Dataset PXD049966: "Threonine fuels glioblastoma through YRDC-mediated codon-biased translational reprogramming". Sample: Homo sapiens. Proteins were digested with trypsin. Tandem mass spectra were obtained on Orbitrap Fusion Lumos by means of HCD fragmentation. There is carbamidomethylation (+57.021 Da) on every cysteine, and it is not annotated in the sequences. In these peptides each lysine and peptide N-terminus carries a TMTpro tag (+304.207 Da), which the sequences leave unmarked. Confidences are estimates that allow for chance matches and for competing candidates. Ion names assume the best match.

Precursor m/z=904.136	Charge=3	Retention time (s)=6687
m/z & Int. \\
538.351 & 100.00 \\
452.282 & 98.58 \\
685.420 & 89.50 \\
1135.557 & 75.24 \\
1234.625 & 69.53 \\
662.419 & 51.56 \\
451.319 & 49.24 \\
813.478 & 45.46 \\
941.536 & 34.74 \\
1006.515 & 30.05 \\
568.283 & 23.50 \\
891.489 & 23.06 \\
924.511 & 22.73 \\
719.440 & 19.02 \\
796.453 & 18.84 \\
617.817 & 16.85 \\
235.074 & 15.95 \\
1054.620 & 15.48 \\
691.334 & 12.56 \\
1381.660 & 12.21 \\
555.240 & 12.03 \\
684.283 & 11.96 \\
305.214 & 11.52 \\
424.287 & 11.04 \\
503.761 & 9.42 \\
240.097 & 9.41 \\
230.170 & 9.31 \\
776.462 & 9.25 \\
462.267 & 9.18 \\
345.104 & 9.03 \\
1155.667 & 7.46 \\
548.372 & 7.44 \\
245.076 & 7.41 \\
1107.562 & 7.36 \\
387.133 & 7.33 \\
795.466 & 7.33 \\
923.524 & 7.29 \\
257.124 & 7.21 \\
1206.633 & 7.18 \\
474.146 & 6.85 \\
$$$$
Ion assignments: {"451.319": "y1 +K", "538.351": "y2 +S", "685.420": "y3 +F", "813.478": "y4 +Q", "941.536": "y5 +Q", "1054.620": "y6 +L", "1155.667": "y7 +T", "452.282": "b1 +F", "662.419": "b3 +PL", "719.440": "b4 +G", "776.462": "b5 +G", "891.489": "b6 +D", "1006.515": "b7 +D", "1135.557": "b8 +E", "1234.625": "b9 +V", "1381.660": "b10 +M(ox)", "795.466": "y4-H2O", "796.453": "y4-NH3", "923.524": "y5-H2O", "924.511": "y5-NH3", "462.267": "y5-H2O^2", "424.287": "a1", "1107.562": "a8", "1206.633": "a9", "235.074": "M(ox)S internal", "245.076": "DE internal", "257.124": "QQ internal", "345.104": "GGDD internal", "555.240": "PLGGDD internal", "305.214": "intact tag"}
Rank 1: FPLGGDDEVM(ox)SSTLQQFSK
Confidence: 0.99
Modified residues: oxidation on M10
Formula: C107[13C]14H190N24[15N]4O39S
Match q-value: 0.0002
Organism: Homo sapiens
Neutral mass: 2709.386 Da